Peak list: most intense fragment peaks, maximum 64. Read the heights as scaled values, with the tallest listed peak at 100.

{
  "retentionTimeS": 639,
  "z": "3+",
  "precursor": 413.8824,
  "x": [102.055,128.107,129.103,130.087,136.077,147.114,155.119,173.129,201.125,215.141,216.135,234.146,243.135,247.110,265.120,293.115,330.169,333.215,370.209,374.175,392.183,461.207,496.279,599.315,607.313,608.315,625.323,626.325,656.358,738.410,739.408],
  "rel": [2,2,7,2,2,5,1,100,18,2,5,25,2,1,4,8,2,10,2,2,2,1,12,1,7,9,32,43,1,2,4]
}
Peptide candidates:
1) TVSLDNYTGAAK, 0.60
Neutral mass: 1238.625 Da
Assignments: 173.129 [a2], 201.125 [b2], 129.103 [y1-H2O], 147.114 [y1], 265.120 [internal-YT], 136.077 [imm Y], 130.087 [y1-NH3], 247.110 [internal-YT-H2O]

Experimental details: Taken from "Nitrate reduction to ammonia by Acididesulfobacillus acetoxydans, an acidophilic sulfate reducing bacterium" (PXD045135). Sample origin: Acididesulfobacillus acetoxydans. Conditions of this sample: strain: DSM 29876; material: cells; medium: anoxic basal medium with glycerol and yeast extract; time: mid-exponential phase; treatment: nitrate as electron acceptor (20 mM nitrate). Proteolysis was carried out with trypsin. Instrument: Orbitrap Exploris 480 (fragmentation by HCD).